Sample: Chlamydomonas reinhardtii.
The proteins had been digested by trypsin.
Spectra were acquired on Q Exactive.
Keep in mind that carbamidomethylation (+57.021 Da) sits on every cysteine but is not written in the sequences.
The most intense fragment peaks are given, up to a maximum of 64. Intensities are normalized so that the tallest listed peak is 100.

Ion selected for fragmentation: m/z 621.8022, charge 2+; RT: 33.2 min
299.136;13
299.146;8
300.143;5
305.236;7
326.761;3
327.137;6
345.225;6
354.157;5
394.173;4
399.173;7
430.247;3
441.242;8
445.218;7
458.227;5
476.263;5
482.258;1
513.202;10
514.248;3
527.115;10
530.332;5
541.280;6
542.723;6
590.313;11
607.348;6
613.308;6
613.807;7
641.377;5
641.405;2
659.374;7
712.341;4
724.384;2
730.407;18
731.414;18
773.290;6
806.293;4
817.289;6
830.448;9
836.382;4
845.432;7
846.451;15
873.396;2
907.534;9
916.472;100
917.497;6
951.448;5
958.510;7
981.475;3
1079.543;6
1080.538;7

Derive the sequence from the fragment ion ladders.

Precursor m/z 621.8022, charge 2+, neutral mass 1241.590 Da.

From a start of water plus a proton (19.018), the y ions read from the C-terminal end:
y 530.332: +511.314 = an unread stretch
y 659.374: +129.042 = E
y 730.407: +71.033 = A
y 845.432: +115.025 = D
y 916.472: +71.040 = A
y 1079.543: +163.071 = Y
Remaining mass between the last y ion and MH+: 163.05 = Y

b series (read from the N-terminus; start 1.007, a proton):
b2 327.137: +326.130 = tentatively Y + Y
b 513.202: +186.065 = possibly W, or A + D, or E + G

Reading, N- to C-terminus: YYADAE[gap 511.314] (unresolved stretches are given as masses).

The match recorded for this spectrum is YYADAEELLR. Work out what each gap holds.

ELLR accounts for the 511.314 gap (calc. 511.312).
The peptide's calculated mass is 1241.593 Da.

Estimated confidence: very high, 99%
Peak annotations: y4 (530.33), y5 (659.37), y6 (730.41), y7 (845.43), y8 (916.47), y9 (1079.54), b2 (327.14), b4 (513.20), a2 (299.14), y9 isotope (1080.54)